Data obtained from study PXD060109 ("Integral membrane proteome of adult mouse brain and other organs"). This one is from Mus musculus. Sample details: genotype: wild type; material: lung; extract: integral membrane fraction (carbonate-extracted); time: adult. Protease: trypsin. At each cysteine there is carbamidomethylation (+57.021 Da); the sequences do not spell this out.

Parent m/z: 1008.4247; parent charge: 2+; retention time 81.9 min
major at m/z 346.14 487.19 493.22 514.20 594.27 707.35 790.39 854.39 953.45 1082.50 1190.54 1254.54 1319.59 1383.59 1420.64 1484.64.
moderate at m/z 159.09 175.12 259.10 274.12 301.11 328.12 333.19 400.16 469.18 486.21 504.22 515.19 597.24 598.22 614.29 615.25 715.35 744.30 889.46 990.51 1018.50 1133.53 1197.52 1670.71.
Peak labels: 159.09 W immonium | 175.12 y(1) | 259.10 b(3) | 274.12 SW internal | 328.12 b(4)-18 | 333.19 y(3) | 346.14 b(4) | 493.22 y(4) | 514.20 b(5)-18 | 515.19 b(5)-17 | 594.27 y(5) | 615.25 b(6)-18 | 707.35 y(6) | 744.30 b(7)-18 | 790.39 y(7)-64 | 854.39 y(7) | 889.46 y(8)-64 | 953.45 y(8) | 1018.50 y(9)-64 | 1082.50 y(9) | 1133.53 y(10)-64 | 1190.54 y(11)-64 | 1197.52 y(10) | 1254.54 y(11) | 1319.59 y(12)-64 | 1383.59 y(12) | 1420.64 y(13)-64 | 1484.64 y(13) | 1670.71 y(14)
Suggested sequence: SGNSWTEGDEVM(+15.99)LTCSAR (confidence 99%)
Modifications: oxidation on M12; Chemical formula: C80H126N24O33S2; Calculated mass: 2014.8361 Da; Mass error: -0.6 ppm; Species: Mus musculus; Order not fixed by the main ion series: S1-N3, S16-A17